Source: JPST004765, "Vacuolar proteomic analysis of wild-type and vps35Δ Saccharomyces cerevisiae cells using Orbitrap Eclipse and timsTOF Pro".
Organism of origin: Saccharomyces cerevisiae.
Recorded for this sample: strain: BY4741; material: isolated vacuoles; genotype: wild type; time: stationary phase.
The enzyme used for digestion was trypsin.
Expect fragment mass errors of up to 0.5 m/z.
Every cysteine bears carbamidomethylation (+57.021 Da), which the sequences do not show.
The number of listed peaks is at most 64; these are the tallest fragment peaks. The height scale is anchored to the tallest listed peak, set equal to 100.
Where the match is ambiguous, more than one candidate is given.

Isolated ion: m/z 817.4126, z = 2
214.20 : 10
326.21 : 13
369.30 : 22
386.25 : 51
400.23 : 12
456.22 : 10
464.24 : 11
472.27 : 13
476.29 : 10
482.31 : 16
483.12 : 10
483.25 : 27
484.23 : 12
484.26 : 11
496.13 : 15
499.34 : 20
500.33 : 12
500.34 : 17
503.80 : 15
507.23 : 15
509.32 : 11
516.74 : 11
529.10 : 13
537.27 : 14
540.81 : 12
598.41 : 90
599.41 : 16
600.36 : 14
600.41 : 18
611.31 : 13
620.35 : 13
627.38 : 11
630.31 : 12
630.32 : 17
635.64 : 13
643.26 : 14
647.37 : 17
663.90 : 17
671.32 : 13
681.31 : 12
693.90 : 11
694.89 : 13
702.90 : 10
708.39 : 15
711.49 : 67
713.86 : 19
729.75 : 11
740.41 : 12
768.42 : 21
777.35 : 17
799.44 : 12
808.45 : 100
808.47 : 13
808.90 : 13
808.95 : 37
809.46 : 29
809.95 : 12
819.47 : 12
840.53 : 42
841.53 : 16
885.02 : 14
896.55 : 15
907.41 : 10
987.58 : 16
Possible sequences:
  QLEEFM[Oxidation]EIVIRPN	very strong
Monoisotopic mass: 1632.8181 Da
Precursor error: -4.6 ppm
Matched intensity: 45%
Backbone bonds with an ion: 6 of 12
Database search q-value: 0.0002
Protein: UPF0674 endoplasmic reticulum membrane protein YNR021W (YNR021W, P53723)
Residues: 157-169
Taxon: Saccharomyces cerevisiae
Observed mass: 1632.811 Da
Specificity: one end was not made by the enzyme
Order taken from the database: Q1-F5, R11-N13
Marked peaks: 214.20 a2, 386.25 y3, 472.27 a4, 482.31 b4-H2O or y4-NH3, 483.25 b4-NH3, 484.23 b4-NH3 isotope, 499.34 y4, 598.41 y5, 599.41 y5 isotope, 630.32 b5-NH3, 647.37 b5, 711.49 y6, 777.35 b6-NH3, 808.45 precursor-H2O(2+), 840.53 y7, 841.53 y7 isotope, 987.58 y8